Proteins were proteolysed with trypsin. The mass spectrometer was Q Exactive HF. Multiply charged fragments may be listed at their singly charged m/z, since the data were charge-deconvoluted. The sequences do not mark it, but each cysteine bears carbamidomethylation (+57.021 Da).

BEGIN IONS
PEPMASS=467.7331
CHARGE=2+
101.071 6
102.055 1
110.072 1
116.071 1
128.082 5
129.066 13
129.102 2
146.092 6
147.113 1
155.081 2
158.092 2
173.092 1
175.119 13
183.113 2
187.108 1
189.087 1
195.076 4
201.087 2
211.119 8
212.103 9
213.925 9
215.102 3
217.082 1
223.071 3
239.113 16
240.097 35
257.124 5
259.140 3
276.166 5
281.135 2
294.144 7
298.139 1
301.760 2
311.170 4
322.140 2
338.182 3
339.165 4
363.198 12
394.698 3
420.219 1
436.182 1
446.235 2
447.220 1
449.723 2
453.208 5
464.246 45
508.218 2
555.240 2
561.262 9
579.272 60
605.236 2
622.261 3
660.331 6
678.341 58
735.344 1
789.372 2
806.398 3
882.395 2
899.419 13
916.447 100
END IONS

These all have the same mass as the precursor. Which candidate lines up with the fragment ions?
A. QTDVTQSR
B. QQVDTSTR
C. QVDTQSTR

B, namely QQVDTSTR.

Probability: 0.99
Annotated peaks:
  101.071 a1
  158.092 y1-NH3
  175.119 y1
  187.108 VD-CO internal
  189.087 TS internal
  215.102 VD internal
  217.082 DT internal
  239.113 b2-H2O
  240.097 b2-NH3
  257.124 b2
  259.140 y2-NH3
  276.166 y2
  281.135 y5-H2O 2+
  338.182 b3-H2O
  339.165 b3-NH3
  363.198 y3
  394.698 y7-H2O 2+
  446.235 y4-H2O
  447.220 y4-NH3
  453.208 b4-H2O
  464.246 y4
  555.240 b5-NH3
  561.262 y5-H2O
  579.272 y5
  660.331 y6-H2O
  678.341 y6
  789.372 y7-NH3
  806.398 y7